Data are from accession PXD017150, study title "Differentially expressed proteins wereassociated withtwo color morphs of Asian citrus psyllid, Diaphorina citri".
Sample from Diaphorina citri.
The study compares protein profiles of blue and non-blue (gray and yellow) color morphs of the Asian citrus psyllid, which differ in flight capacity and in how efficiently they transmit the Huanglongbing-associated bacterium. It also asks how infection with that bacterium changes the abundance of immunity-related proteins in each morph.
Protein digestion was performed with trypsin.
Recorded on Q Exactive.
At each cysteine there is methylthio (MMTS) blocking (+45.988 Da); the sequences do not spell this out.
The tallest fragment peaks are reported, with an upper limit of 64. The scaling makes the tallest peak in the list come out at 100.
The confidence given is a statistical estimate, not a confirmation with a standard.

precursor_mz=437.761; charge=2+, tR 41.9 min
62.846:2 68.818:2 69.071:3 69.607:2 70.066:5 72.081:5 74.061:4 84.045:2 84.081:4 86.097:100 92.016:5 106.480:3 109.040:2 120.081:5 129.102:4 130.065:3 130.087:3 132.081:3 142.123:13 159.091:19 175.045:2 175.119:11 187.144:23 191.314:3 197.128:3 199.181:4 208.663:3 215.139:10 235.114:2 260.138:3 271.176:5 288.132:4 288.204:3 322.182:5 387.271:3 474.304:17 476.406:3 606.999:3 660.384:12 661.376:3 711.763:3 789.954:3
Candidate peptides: {"ITWSVIR": "99%"}
Modifications: none
Chemical formula: C41H67N11O10
Calculated monoisotopic mass: 873.5072 Da
Cleavages seen: 5 of 6
Protein match: H(+)-transporting two-sector ATPase (LOC103507511, A0A1S3CY29)
Protein positions: 563-569
Order not shown by the fragments: I1-T2
Peaks accounted for: 86.097: Imm-L/I | 187.144: a2 | 159.091: Imm-W | 474.304: y4 | 660.384: y5 | 175.119: y1 | 215.139: b2 | 72.081: Imm-V | 322.182: y5-NH3++ | 271.176: y2-NH3 | 288.132: int TW | 74.061: Imm-T | 288.204: y2 | 260.138: int TW-CO | 387.271: y3 | 197.128: b2-H2O